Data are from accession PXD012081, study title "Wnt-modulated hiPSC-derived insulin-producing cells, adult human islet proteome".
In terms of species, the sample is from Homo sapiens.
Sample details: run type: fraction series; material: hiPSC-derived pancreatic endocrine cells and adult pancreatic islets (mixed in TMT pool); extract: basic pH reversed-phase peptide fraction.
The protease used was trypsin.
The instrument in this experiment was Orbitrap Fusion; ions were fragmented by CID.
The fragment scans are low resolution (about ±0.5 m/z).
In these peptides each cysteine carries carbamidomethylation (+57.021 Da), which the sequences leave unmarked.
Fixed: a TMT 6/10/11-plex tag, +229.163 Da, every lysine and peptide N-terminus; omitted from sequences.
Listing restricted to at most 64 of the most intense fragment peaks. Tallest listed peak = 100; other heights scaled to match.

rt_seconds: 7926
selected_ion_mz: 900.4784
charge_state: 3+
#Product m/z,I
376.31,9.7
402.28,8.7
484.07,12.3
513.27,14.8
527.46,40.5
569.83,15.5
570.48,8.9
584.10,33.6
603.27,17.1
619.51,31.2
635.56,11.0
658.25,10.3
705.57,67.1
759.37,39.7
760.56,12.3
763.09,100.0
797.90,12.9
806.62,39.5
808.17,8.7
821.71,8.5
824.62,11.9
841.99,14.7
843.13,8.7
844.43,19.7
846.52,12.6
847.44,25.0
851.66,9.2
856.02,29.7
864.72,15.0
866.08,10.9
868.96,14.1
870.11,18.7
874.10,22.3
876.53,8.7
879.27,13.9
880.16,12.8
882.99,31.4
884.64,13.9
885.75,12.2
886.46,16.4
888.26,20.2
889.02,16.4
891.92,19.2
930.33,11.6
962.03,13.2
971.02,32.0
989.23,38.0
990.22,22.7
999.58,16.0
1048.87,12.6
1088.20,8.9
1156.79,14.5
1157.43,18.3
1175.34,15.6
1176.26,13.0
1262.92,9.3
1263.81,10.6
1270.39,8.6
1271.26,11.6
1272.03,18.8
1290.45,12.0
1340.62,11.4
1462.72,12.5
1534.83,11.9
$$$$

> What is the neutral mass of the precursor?
2698.413 Da, calculated as (m/z − 1.00728) × 3.

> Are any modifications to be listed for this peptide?
No, nothing to report.

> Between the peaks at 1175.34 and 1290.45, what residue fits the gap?
Peak-to-peak difference 115.11; matches aspartate (D), residue mass 115.03.

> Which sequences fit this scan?
#1 SKEYSIAGDDSVTEGVTDLVR (prob. 0.99)

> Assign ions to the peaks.
y5 (603.27); y7 (759.37); y8 (888.26); y9 (989.23); y11 (1175.34); y12 (1290.45); y14 (1462.72); b3²⁺ (402.28); b5²⁺ (527.46); b6²⁺ (584.10); b7²⁺ (619.51); b9²⁺ (705.57); b10²⁺ (763.09); b11²⁺ (806.62); b12²⁺ (856.02); b14²⁺ (971.02); b15²⁺ (999.58); b16²⁺ (1048.87); b18²⁺ (1156.79); b20²⁺ (1262.92); b14-H2O²⁺ (962.03); y4-H2O or b4²⁺ (484.07); y7 13C (760.56); y9 13C (990.22); y11 13C (1176.26)

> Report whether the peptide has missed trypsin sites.
1, namely after K2.